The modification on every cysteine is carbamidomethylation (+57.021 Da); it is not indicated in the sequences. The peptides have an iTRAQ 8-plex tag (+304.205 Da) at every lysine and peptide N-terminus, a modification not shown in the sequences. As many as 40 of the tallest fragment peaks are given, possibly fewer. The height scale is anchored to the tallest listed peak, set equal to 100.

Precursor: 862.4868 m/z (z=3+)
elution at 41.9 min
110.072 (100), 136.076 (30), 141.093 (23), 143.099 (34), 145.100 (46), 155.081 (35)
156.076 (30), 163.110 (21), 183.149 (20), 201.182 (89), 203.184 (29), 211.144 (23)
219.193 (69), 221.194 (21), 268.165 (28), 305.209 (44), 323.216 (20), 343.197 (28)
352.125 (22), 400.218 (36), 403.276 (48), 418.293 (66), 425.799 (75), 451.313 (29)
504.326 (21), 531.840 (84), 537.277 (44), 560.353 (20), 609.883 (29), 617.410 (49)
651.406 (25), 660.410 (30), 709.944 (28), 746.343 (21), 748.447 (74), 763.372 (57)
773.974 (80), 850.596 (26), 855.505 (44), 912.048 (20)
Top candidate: LKPDGVTVQYLPEHGPLN
Estimated confidence: 99%
Elemental formula: C104[13C]14H189N29[15N]2O33 | Mass error: -3.4 ppm | Bonds covered: 13 of 17 | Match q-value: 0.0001 | Neutral mass: 2584.439 Da | Specificity: one end was not made by the enzyme
Matched peaks: 110.072 (imm(H)) | 531.840 (b4^2+) | 773.974 (b9^2+) | 425.799 (b2^2+) | 418.293 (b1) | 763.372 (y7) | 855.505 (b10^2+) | 537.277 (y5) | 400.218 (y4) | 155.081 (int. GP) | 660.410 (b7^2+) | 136.076 (imm(Y)) | 609.883 (b6^2+) | 343.197 (y3) | 709.944 (b8^2+) | 268.165 (int. GPL) | 850.596 (b2) | 651.406 (b7-18^2+) | 211.144 (int. LP) | 746.343 (y7-17) | 560.353 (b5^2+) | 912.048 (b11^2+) | 183.149 (int. LP-28)

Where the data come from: Species: Penaeus vannamei. Experimental condition: material: hepatopancreas; treatment: white spot syndrome virus infection; time: 12 h post infection. Protease used: trypsin. Analysis was carried out on Q Exactive HF.